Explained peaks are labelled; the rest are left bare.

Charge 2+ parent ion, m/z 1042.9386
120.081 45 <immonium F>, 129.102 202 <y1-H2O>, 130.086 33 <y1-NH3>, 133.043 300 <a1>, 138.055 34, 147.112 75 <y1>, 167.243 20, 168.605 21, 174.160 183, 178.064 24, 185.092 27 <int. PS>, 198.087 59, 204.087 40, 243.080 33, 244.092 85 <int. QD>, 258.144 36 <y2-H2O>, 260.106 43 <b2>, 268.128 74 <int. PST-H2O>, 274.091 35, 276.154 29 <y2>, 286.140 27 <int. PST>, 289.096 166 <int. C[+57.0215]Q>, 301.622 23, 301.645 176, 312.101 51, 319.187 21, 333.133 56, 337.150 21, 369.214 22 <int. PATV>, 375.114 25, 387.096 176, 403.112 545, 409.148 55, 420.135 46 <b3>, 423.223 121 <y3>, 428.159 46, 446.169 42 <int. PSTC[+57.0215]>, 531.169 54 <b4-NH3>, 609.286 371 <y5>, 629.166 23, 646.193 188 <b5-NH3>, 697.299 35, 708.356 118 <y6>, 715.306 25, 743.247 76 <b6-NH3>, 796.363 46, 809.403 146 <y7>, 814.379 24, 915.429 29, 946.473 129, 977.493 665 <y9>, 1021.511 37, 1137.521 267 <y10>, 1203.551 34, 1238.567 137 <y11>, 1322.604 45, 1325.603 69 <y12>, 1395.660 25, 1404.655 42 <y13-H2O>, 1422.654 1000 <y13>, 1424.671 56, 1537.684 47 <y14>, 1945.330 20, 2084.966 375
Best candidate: C[+57.0215]VC[+57.0215]QDPSTC[+57.0215]PATVGEFEK
Match confidence: 0.99
Formula: C85H133N23O32S3
Monoisotopic mass: 2083.8649 Da
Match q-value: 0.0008
Protein's organism: Xenopus laevis
Specificity: one end was not made by the enzyme
Order taken from the database: C1-V2, P10-A11, G14-E15

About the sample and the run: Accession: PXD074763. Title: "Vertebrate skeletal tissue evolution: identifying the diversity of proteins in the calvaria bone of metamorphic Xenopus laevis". This sample is of Xenopus laevis origin. Sample details: material: calvaria bone (frontoparietal); time: stage NF60 (metamorphic tadpole). The protease here was trypsin. MS/MS acquired on Q Exactive HF-X. Note that fragments of known charge are reported as if singly charged.